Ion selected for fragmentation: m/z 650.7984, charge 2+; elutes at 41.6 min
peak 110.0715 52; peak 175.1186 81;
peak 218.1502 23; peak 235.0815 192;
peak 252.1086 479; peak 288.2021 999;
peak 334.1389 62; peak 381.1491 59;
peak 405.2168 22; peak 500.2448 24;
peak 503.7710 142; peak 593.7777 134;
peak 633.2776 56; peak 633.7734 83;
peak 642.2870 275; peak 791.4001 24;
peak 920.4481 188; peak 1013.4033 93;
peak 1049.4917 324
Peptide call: NHEEEMKDLR (99%)
Elemental formula: C52H85N17O20S; Monoisotopic mass: 1299.5877 Da; Intensity explained: 88%; Bond coverage: 6 of 9; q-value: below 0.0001
Marked peaks:
175.1186 y1+
288.2021 y2+
791.4001 y6+
920.4481 y7+
1049.4917 y8+
593.7777 y9++
252.1086 b2+
381.1491 b3+
1013.4033 b8+
235.0815 b2-NH3+
642.2870 precursor-NH3++
110.0715 immonium H

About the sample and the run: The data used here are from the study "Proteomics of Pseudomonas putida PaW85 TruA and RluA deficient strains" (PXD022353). Sampled organism(s): Pseudomonas putida KT2440. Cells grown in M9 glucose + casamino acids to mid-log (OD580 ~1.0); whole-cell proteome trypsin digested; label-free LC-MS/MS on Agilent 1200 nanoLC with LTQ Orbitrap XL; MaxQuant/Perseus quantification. Experimental condition: strain: PaW85 (KT2440 isogenic); material: whole cells; genotype: rluA deletion; medium: M9 glucose + casamino acids; time: mid-log phase. The proteins underwent trypsin digestion. The mass spectrometer was LTQ Orbitrap XL.